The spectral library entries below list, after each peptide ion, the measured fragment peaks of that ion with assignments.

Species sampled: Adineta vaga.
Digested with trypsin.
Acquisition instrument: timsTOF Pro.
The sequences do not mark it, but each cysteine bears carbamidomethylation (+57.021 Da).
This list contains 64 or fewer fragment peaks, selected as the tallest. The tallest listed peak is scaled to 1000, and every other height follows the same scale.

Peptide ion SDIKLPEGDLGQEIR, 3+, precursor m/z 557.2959
BEGIN PEAKS
	'288.202': 31 y(2)+
	'315.132': 18 internal-GQE
	'327.695': 36 b(6)++
	'350.202': 15
	'367.206': 15
	'399.153': 69 internal-PEGD
	'399.234': 15 y(3)-H2O+
	'417.247': 125 y(3)+
	'444.250': 23 b(4)+
	'470.298': 21 internal-DIKL
	'510.269': 13
	'512.237': 36 internal-PEGDL
	'520.788': 15
	'525.310': 22
	'528.280': 88 y(4)-NH3+
	'529.338': 19
	'536.304': 14
	'539.316': 69 b(5)-H2O+
	'539.768': 15
	'545.303': 270 y(4)+
	'545.324': 17
	'551.293': 17 prec-H2O+++
	'551.962': 24
	'553.373': 15
	'563.288': 15 b(11)++
	'569.278': 22
	'581.366': 13
	'585.298': 106 y(5)-NH3+
	'602.327': 1000 y(5)+
	'604.814': 15 y(11)-H2O++
	'612.307': 14
	'625.324': 13
	'640.330': 115
	'654.386': 40 b(6)+
	'715.411': 180 y(6)+
	'724.416': 20
	'734.414': 41 y(13)++
	'753.416': 166
	'763.332': 21
	'783.422': 54 b(7)+
	'810.401': 13
	'812.458': 15 a(8)+
	'830.435': 42 y(7)+
	'840.449': 31 b(8)+
	'842.448': 16
	'851.468': 17
	'869.439': 29 y(8)-H2O+
	'887.462': 146 y(8)+
	'937.464': 59 b(9)-H2O+
	'955.475': 416 b(9)+
	'957.491': 22
	'1015.494': 18
	'1022.548': 13
	'1023.524': 19
	'1023.572': 14
	'1068.558': 18 b(10)+
	'1095.551': 40 y(10)-H2O+
	'1113.561': 153 y(10)+
	'1115.559': 16
	'1126.574': 13
	'1226.649': 71 y(11)+
	'1354.734': 98 y(12)+
	'1468.821': 84
	'1582.857': 33 y(14)+
END PEAKS
How sure: almost certain

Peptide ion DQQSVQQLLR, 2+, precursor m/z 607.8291
BEGIN PEAKS
	'244.096': 106 b(2)+
	'288.204': 37 y(2)+
	'310.103': 65
	'337.110': 64
	'372.152': 61 b(3)+
	'401.290': 114 y(3)+
	'424.144': 116
	'426.205': 52
	'441.174': 59 b(4)-H2O+
	'442.159': 59 b(4)-NH3+
	'442.231': 47
	'459.182': 41 b(4)+
	'460.193': 58
	'511.325': 61
	'529.328': 47
	'529.350': 290 y(4)+
	'534.260': 44
	'537.162': 45
	'537.258': 38
	'547.352': 63
	'554.249': 45
	'561.297': 55
	'569.268': 62
	'581.796': 44
	'582.302': 51
	'599.283': 39
	'632.336': 121
	'634.375': 132
	'639.395': 50
	'640.375': 189 y(5)-NH3+
	'657.405': 851 y(5)+
	'662.372': 260
	'668.298': 41 b(6)-H2O+
	'701.356': 58
	'747.365': 128
	'749.370': 47
	'756.470': 542 y(6)+
	'779.430': 122
	'787.382': 82
	'808.467': 48
	'829.462': 199
	'832.500': 44
	'843.503': 1000 y(7)+
	'878.474': 61
	'880.471': 75
	'883.419': 45
	'891.389': 52
	'953.541': 201
	'953.549': 154 y(8)-H2O+
	'954.543': 225 y(8)-NH3+
	'971.564': 622 y(8)+
	'998.426': 43
	'1006.514': 57
	'1030.493': 46
	'1038.542': 79
	'1103.552': 83
	'1148.524': 60
	'1196.632': 100
	'1197.617': 74
	'1214.523': 76
	'1395.660': 108
	'1396.665': 117
	'2137.965': 55
	'2426.154': 260
END PEAKS
How sure: almost certain

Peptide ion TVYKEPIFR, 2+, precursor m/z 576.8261
BEGIN PEAKS
	'292.165': 73 internal-YK
	'305.163': 35 y(2)-NH3+
	'322.191': 22 y(2)+
	'357.249': 13
	'395.235': 43 y(6)++
	'403.199': 19 internal-YKE-H2O
	'421.208': 71 internal-YKE
	'425.197': 13
	'459.249': 19
	'514.293': 51
	'514.315': 35 y(4)-H2O+
	'520.280': 12 internal-VYKE
	'532.300': 15
	'532.326': 658 y(4)+
	'536.281': 13
	'543.324': 17
	'547.272': 15
	'553.228': 16
	'555.309': 15
	'567.805': 15
	'601.271': 17
	'603.322': 13 b(5)-H2O+
	'621.327': 79 b(5)+
	'639.293': 36
	'643.356': 82 y(5)-H2O+
	'645.341': 25
	'661.367': 724 y(5)+
	'665.269': 19
	'702.330': 19
	'761.388': 14
	'772.429': 28 y(6)-NH3+
	'778.347': 24
	'781.431': 19
	'789.435': 21
	'789.461': 505 y(6)+
	'789.465': 44
	'792.364': 12
	'794.378': 15
	'808.447': 31
	'849.397': 13
	'865.487': 15
	'865.492': 36
	'922.536': 25
	'935.466': 15
	'935.507': 29 y(7)-NH3+
	'941.460': 21
	'950.443': 22
	'952.526': 1000 y(7)+
	'979.514': 19
	'992.515': 13
	'996.441': 21
	'1026.508': 25
	'1051.595': 81 y(8)+
	'1081.560': 29
	'1134.635': 65
	'1135.526': 40
	'1152.547': 458
	'1152.644': 632 prec+
	'1153.611': 66
	'1385.671': 16
	'1426.710': 22
	'2312.395': 17
	'2885.123': 103
	'4614.949': 24
END PEAKS
How sure: almost certain

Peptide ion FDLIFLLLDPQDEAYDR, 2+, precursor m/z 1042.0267
BEGIN PEAKS
	'229.118': 62 internal-DL
	'261.160': 82
	'263.108': 57
	'342.203': 76 internal-DLI
	'374.245': 187 internal-LIF
	'376.189': 263 b(3)+
	'446.253': 99
	'453.214': 146 y(3)+
	'461.277': 159 a(4)+
	'487.329': 60 internal-LIFL
	'489.273': 361 b(4)+
	'523.272': 79
	'524.253': 60 y(4)+
	'540.326': 81
	'545.306': 118
	'562.311': 95
	'563.326': 71
	'574.360': 69
	'602.355': 206
	'608.350': 93 a(5)+
	'636.340': 504 b(5)+
	'675.403': 93
	'699.347': 91
	'703.401': 101
	'714.322': 57
	'715.441': 141
	'721.429': 413 a(6)+
	'730.411': 141
	'749.426': 755 b(6)+
	'768.319': 109 y(6)+
	'828.527': 99
	'829.506': 66
	'834.508': 93
	'862.505': 582 b(7)+
	'870.416': 198
	'903.518': 113
	'938.465': 58
	'960.524': 76
	'975.589': 240 b(8)+
	'983.490': 220
	'993.430': 788 y(8)+
	'999.533': 60
	'1034.010': 103
	'1059.602': 332
	'1090.621': 113 b(9)+
	'1108.456': 839 y(9)+
	'1158.668': 107
	'1221.540': 511 y(10)+
	'1334.611': 112 y(11)+
	'1335.633': 145
	'1577.744': 123 y(13)-NH3+
	'1791.894': 92
	'1891.921': 88 b(16)-NH3+
	'1945.961': 84
	'2037.884': 316
	'2066.036': 86
	'2083.184': 294
	'2086.080': 1000
	'2894.363': 117
	'3093.542': 111
	'3130.286': 103
	'3570.994': 64
	'4164.835': 459
	'5000.000': 482
END PEAKS
How sure: almost certain

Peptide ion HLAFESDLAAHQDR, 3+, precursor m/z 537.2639
BEGIN PEAKS
	'223.156': 68 a(2)+
	'244.166': 77
	'251.149': 270 b(2)+
	'289.096': 80
	'290.143': 84 y(2)+
	'304.176': 70 b(3)-H2O+
	'349.170': 110 y(6)++
	'357.264': 67
	'401.177': 85 y(3)-NH3+
	'405.717': 75 y(7)++
	'408.202': 68 internal-AAHQ
	'418.205': 225 y(3)+
	'423.212': 160
	'469.259': 184 b(4)+
	'487.286': 96
	'489.178': 96
	'506.241': 134
	'539.241': 66
	'539.319': 66
	'550.217': 63
	'555.264': 582 y(4)+
	'555.268': 178
	'557.329': 196
	'564.278': 70
	'571.266': 99 y(10)++
	'573.282': 64
	'574.266': 70
	'591.318': 93
	'598.281': 62
	'598.298': 291 b(5)+
	'602.266': 102
	'602.324': 82
	'626.299': 994 y(5)+
	'636.285': 75 y(11)-NH3++
	'644.804': 146 y(11)++
	'664.305': 112
	'667.319': 64 b(6)-H2O+
	'668.364': 85
	'685.332': 123 b(6)+
	'685.392': 247
	'697.339': 892 y(6)+
	'757.400': 83
	'782.342': 212 b(7)-H2O+
	'800.360': 1000 b(7)+
	'810.423': 330 y(7)+
	'827.391': 62
	'845.418': 612
	'848.463': 76
	'897.481': 117
	'913.448': 182 b(8)+
	'915.445': 68
	'925.448': 192 y(8)+
	'927.449': 66
	'974.454': 60
	'975.480': 71
	'977.352': 99
	'1012.481': 405 y(9)+
	'1029.484': 85
	'1057.508': 93
	'1141.527': 88 y(10)+
	'1148.494': 71
	'1359.633': 331 y(12)+
	'1472.724': 106 y(13)+
	'1609.775': 562 prec+
END PEAKS
How sure: almost certain

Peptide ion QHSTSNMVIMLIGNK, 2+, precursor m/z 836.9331
BEGIN PEAKS
	'249.099': 27 b(2)-NH3+
	'266.125': 30 b(2)+
	'318.178': 36 y(3)+
	'431.263': 47 y(4)+
	'437.178': 16 b(4)-NH3+
	'470.152': 13
	'544.347': 40 y(5)+
	'602.363': 16
	'635.355': 14
	'638.255': 18 b(6)-NH3+
	'646.239': 12
	'656.232': 13
	'675.389': 64 y(6)+
	'730.422': 38
	'768.294': 37
	'786.323': 17 b(7)+
	'788.471': 43 y(7)+
	'829.494': 16
	'839.404': 12
	'867.361': 49
	'882.394': 15
	'884.526': 15
	'885.387': 24 b(8)+
	'887.536': 33 y(8)+
	'916.522': 26
	'980.449': 26
	'998.478': 25 b(9)+
	'1003.556': 33
	'1008.507': 15
	'1018.581': 17 y(9)+
	'1112.496': 19 b(10)-NH3+
	'1129.516': 25 b(10)+
	'1132.620': 19 y(10)+
	'1219.649': 21 y(11)+
	'1224.580': 34 b(11)-H2O+
	'1242.601': 17 b(11)+
	'1320.699': 20 y(12)+
	'1337.662': 18 b(12)-H2O+
	'1407.739': 19 y(13)+
	'1408.737': 22 y(13)+ 13C
	'1435.675': 16
	'1435.682': 94
	'1526.782': 14 y(14)-H2O+
	'1544.795': 62 y(14)+
	'1547.787': 15
	'1619.801': 36
	'1636.813': 104
	'1653.706': 23
	'1654.834': 1000
	'1671.716': 50
	'1672.851': 633 prec+
	'1672.914': 15
	'1673.718': 61
	'1676.720': 20
	'1676.798': 32
	'1681.862': 12
	'1871.952': 15
	'2506.296': 81
	'2508.776': 205
	'2510.280': 229
	'3342.564': 17
	'4176.815': 29
	'4179.491': 12
	'5000.000': 390
END PEAKS
How sure: almost certain